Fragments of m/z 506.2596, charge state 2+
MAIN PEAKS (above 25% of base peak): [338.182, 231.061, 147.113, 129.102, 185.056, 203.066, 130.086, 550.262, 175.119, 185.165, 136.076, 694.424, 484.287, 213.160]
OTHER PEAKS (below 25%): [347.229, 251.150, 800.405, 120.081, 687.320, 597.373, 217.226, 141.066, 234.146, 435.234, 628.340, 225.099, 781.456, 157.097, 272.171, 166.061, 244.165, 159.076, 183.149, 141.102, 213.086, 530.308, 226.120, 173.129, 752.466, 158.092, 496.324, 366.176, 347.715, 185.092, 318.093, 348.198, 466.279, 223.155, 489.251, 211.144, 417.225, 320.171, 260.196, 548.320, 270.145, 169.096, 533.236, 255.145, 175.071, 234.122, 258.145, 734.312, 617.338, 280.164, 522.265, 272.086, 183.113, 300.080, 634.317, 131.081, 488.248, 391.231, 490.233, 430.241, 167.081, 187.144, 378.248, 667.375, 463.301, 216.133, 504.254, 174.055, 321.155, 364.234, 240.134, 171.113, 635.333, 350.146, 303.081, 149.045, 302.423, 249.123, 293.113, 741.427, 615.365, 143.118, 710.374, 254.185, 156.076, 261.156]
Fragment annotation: {"y1 +K": 147.11, "y2 +I": 260.20, "y3 +S": 347.23, "y4 +H": 484.29, "y5 +L": 597.37, "y6 +P": 694.42, "y6²⁺": 347.72, "y7 +S": 781.46, "y7²⁺": 391.23, "b2 +DD": 231.06, "b3 +S": 318.09, "y1-H2O": 129.10, "y1-NH3": 130.09, "y4-H2O": 466.28, "b3-H2O": 300.08, "b7-H2O": 734.31, "a2": 203.07, "internal-LHS-H2O": 320.17, "internal-LHS": 338.18, "internal-SPLH": 435.23, "internal-PLHSI": 548.32}
Best hit: DDSPLHSIK
Conf.: very high
Modifications: none | Calculated monoisotopic mass: 1010.5033 Da | Matched intensity: 43% | Taxon: Mus musculus | Observed mass: 1010.505 Da

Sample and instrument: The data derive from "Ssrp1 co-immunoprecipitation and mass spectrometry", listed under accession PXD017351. Species sampled: Mus musculus. Conditions of this sample: strain: E14 embryonic stem cells; material: cells; treatment: bait: 3HA-Ssrp1; extract: anti-HA immunoprecipitation. Peptides were produced with trypsin as the protease. The instrument was Q Exactive, and the fragmentation method was HCD.